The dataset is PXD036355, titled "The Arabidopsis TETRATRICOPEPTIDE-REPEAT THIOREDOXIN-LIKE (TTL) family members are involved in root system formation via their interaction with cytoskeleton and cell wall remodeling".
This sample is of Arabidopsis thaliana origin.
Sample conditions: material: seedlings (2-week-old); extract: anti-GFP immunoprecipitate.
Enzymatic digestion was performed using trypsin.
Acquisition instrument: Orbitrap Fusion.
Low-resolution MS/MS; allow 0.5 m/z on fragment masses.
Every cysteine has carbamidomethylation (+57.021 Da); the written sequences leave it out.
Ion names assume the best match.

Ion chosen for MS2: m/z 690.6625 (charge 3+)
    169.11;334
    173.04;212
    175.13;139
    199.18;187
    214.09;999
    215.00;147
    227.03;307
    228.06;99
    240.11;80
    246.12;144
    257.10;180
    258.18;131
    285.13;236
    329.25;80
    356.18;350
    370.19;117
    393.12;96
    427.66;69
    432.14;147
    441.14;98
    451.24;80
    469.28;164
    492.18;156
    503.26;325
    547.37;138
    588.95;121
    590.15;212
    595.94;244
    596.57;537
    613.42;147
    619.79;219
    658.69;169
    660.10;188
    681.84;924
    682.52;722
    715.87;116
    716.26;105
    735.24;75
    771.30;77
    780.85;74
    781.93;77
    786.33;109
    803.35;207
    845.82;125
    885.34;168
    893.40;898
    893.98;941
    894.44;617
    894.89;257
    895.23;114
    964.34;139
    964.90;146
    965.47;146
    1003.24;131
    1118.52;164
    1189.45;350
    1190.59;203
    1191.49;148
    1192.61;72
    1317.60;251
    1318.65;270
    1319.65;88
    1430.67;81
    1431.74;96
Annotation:
| m/z | ion |
|---|---|
| 175.13 | y1 +R |
| 246.12 | y2 +A |
| 432.14 | y4 +GE |
| 503.26 | y5 +A |
| 803.35 | y8 +NGE |
| 1118.52 | y11 +DAE |
| 1189.45 | y12 +A |
| 1317.60 | y13 +K |
| 1430.67 | y14 +I |
| 715.87 | y14^2+ |
| 780.85 | y15^2+ +E |
| 893.40 | y17^2+ +PE |
| 619.79 | y18^3+ +A |
| 964.90 | y19^2+ +A |
| 214.09 | b3 +AAA |
| 285.13 | b4 +A |
| 441.14 | b9^2+ |
| 786.33 | y8-NH3 |
| 771.30 | y15-H2O^2+ |
| 735.24 | b8-H2O |
| 682.52 | b14-H2O^2+ |
| 257.10 | a4 |
| 1190.59 | y12 13C |
Possible sequences:
1. AAAAPEEIKADAENGEAGEAR [99%]
Molecular formula: C84H136N26O35
Calculated monoisotopic mass: 2068.9661 Da
Backbone bonds with an ion: 13 of 20
Peptide ends: one end was not made by the enzyme